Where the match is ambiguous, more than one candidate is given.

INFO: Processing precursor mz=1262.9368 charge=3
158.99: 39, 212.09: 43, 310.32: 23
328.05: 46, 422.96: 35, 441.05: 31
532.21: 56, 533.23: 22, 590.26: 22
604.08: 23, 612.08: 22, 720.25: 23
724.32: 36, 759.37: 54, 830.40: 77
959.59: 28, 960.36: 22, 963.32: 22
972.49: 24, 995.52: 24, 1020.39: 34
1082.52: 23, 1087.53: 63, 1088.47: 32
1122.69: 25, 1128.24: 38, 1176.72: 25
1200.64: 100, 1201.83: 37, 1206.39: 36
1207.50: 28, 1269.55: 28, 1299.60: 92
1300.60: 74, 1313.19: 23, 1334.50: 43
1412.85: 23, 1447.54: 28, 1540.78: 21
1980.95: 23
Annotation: none made
Rank 1: unassigned
Observed mass: 3785.789 Da

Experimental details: Digestion enzyme: trypsin. Peptides were fragmented with HCD. Fragment tolerance: 0.5 m/z.